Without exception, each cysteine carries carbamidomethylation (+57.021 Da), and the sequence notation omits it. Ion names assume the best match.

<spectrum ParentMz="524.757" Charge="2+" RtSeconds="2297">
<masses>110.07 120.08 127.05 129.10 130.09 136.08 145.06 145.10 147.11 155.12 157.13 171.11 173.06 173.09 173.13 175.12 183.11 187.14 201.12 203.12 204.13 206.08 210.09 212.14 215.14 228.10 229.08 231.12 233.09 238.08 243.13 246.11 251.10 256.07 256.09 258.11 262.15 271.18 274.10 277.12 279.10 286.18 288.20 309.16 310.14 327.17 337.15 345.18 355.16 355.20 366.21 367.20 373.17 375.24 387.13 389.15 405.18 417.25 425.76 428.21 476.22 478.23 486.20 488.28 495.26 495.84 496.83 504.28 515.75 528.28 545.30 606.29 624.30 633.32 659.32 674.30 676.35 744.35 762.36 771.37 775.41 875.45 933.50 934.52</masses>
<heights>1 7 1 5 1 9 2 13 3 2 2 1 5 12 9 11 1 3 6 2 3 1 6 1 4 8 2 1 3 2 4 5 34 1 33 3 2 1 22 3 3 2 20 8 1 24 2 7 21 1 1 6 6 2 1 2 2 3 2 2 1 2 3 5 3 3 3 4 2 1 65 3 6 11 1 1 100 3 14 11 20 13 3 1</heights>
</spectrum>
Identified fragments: y6+ = 676.35, y5+ = 545.30, b3-H2O+ = 256.09, b3+ = 274.10, b4-H2O+ = 355.16, y7+ = 775.41, y2+ = 288.20, y1+ = 175.12, internal TV-CO = 173.13, a4+ = 345.18, internal TV = 201.12, b4+ = 373.17, a3+ = 246.11, y4+ = 488.28, b2+ = 173.06, internal EI-CO = 215.14, internal EI = 243.13, y3+ = 417.25, internal GAE = 258.11, b5-H2O+ = 486.20, internal MGAE = 389.15, a2+ = 145.06, internal VM-CO = 203.12, parent-H2O++ = 515.75, internal TV-H2O = 183.11, y6-NH3+ = 659.32, y5-NH3+ = 528.28, internal VM = 231.12, y2-NH3+ = 271.18
Peptide: N[Deamidated]GTVMGAEIR [50%]; alternatively N[Deamidated]GTVMGAELR [50%]
Leucine and isoleucine cannot be told apart here.

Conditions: The sample originates from Homo sapiens. How were the ions fragmented? By HCD.